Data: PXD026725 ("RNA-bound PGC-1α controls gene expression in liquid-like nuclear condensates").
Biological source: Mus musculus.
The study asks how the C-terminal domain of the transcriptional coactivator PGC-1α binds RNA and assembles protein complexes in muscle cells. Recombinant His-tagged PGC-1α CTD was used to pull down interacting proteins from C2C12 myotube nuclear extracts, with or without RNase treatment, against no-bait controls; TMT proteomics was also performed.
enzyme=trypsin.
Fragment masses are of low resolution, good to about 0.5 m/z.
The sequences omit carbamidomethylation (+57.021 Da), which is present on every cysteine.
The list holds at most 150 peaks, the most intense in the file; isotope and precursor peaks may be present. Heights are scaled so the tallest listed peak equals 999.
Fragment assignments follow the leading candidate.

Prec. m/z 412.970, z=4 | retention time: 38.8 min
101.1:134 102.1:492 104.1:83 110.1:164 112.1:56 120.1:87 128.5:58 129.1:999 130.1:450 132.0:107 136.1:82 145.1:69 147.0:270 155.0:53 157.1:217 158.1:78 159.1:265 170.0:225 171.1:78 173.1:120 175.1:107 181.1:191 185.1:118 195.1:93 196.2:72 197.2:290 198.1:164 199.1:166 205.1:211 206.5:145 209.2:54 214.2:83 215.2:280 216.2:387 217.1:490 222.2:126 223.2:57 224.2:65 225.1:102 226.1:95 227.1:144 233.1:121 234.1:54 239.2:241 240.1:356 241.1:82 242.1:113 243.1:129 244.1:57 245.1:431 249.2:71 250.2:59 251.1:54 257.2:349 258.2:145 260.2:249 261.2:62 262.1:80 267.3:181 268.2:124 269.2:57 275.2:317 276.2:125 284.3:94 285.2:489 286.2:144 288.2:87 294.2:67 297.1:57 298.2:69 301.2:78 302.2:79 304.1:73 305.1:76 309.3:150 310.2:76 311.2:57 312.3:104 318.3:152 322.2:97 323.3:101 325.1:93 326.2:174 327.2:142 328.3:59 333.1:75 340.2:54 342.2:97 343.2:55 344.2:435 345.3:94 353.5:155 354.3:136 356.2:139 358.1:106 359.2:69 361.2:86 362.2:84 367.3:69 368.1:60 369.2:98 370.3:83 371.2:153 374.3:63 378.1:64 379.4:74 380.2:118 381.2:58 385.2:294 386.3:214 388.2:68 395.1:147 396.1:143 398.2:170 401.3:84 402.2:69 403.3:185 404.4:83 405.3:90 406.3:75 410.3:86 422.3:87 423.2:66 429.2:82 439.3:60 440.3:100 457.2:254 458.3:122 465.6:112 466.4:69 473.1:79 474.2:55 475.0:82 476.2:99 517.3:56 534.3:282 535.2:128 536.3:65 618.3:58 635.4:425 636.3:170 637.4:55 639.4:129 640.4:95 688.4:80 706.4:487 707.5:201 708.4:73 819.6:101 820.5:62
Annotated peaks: 104.1 is imm M; 129.1 is y1-H2O; 147.0 is y1; 199.1 is b2-NH3; 216.2 is b2; 257.2 is y2-H2O; 275.2 is y2; 326.2 is b3-H2O; 344.2 is b3; 403.3 is y3; 410.3 is y7++; 439.3 is b4-H2O; 440.3 is b4-NH3; 457.2 is b4; 475.0 is y8++; 517.3 is y4-NH3; 534.3 is y4; 535.2 is y4 13C; 635.4 is y5; 636.3 is y5 13C; 706.4 is y6; 707.5 is y6 13C; 819.6 is y7; 820.5 is y7 13C
Ranking:
1. SKQLEDELATMQKK	secure, 99%
Modifications: none
Elemental formula: C69H121N19O25S
Backbone bonds with an ion: 11 of 13
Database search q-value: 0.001
Source protein: Tropomyosin alpha-3 chain (Tpm3, P21107)
Position in protein: 37-50
Taxon: Mus musculus
Measured neutral mass: 1647.851 Da
Order not shown by the fragments: S1-K2, E5-D6